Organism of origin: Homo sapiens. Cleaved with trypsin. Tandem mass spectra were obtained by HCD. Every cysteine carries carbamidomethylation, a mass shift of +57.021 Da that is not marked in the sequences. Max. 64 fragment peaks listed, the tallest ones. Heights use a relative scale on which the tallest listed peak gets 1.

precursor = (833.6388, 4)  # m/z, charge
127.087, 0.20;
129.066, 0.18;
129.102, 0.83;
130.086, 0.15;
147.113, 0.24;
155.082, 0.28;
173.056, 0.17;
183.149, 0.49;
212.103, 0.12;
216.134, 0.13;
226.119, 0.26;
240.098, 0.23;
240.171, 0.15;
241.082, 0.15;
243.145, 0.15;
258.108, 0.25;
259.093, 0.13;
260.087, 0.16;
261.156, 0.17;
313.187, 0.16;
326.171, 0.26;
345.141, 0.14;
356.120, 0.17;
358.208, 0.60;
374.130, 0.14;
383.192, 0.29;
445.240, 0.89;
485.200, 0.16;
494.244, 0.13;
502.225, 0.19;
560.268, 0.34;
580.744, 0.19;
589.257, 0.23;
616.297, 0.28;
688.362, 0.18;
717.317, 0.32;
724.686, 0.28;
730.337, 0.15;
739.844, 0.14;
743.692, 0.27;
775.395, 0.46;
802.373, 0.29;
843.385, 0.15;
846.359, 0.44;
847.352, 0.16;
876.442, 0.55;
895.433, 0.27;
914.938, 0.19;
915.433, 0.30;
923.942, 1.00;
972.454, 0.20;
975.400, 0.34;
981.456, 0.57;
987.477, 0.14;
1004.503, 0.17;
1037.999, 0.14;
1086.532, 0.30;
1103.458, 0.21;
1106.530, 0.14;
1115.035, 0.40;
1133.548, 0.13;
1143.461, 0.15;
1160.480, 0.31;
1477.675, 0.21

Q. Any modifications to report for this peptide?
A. None to report.

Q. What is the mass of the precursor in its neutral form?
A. In daltons, 3330.526, from (m/z − 1.00728) × 4.

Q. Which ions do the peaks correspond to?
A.
- y1, 147.113
- y2, 261.156
- y3, 358.208
- y4, 445.240
- y5, 560.268
- y6, 688.362
- y7, 775.395
- y8, 876.442
- y9, 1004.503
- y10, 1133.548
- y14, 1477.675
- y17^2, 895.433
- y18^2, 923.942
- y18^3, 616.297
- y19^2, 981.456
- y20^2, 1037.999
- y21^2, 1086.532
- y21^3, 724.686
- y22^2, 1115.035
- y22^3, 743.692
- b2, 173.056
- b3, 260.087
- b4, 374.130
- b5, 502.225
- b6, 589.257
- b8, 717.317
- b9, 846.359
- b10, 975.400
- b11, 1103.458
- b12, 1160.480
- b12^2, 580.744
- y1-H2O, 129.102
- y1-NH3, 130.086
- y2-H2O, 243.145
- y9-NH3, 987.477
- y9-NH3^2, 494.244
- y14-H2O^2, 730.337
- y18-H2O^2, 914.938
- y18-NH3^2, 915.433
- y19-H2O^2, 972.454
- y22-NH3^2, 1106.530
- b4-H2O, 356.120
- b5-NH3, 485.200
- b12-NH3, 1143.461
- int. GP-CO, 127.087
- int. GA, 129.066
- int. GP, 155.082
- int. PN, 212.103
- int. KS, 216.134
- int. EQ-H2O, 240.098
- int. EE-H2O, 241.082
- int. EQ, 258.108
- int. EE, 259.093
- int. PSK, 313.187
- int. PID, 326.171
- int. SGAE, 345.141
- int. GPID, 383.192

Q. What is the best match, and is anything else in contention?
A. DGSNKSGAEEQGPIDGPSKSGAEEQTSKDSPNK
Confidence: firm

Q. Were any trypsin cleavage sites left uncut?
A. The chain stayed uncut after K5, K19 and K28, which makes 3.

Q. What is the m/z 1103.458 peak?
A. The peak at m/z 1103.458 is the ion b11, which here means the first 11 residues (DGSNKSGAEEQ), charge 1+.